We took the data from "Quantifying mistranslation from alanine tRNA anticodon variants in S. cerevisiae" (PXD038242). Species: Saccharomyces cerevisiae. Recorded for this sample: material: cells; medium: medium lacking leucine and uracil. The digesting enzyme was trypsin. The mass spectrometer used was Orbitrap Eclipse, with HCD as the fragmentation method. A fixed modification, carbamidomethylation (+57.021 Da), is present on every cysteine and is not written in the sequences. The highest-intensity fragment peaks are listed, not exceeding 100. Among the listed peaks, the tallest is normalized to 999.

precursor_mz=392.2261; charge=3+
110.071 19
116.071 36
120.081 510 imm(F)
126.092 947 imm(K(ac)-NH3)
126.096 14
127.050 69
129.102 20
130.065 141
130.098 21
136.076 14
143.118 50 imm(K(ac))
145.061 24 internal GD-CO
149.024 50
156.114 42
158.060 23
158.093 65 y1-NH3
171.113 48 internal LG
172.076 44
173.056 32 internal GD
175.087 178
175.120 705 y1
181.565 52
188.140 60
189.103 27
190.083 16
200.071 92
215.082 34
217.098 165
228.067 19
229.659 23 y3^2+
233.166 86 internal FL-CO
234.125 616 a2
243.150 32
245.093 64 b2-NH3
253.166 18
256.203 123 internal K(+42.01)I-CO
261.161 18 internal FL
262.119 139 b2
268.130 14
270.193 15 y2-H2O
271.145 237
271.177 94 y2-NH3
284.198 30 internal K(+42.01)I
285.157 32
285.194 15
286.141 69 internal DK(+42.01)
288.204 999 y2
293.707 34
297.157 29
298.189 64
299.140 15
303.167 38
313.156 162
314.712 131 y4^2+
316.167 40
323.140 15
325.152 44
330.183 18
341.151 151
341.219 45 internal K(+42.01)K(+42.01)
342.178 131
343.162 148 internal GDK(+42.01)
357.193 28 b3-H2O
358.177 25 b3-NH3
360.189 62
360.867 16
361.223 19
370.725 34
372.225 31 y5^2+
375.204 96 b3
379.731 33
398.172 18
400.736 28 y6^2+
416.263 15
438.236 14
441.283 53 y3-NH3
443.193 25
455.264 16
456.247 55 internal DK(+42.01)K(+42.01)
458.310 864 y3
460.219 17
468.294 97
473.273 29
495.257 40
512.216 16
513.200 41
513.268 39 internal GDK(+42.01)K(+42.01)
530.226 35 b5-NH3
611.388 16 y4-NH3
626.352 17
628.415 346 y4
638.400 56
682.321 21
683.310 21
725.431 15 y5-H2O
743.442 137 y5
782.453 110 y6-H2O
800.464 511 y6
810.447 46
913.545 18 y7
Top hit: NFLGDK(+42.01)K(+42.01)IR (confidence 0.90)
Mods: acetylation on K6 and acetylation on K7 | Theoretical neutral mass: 1173.6506 Da | Error: +5.0 ppm | Bond coverage: 7 of 8 | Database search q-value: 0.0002 | Order not shown by the fragments: N1-F2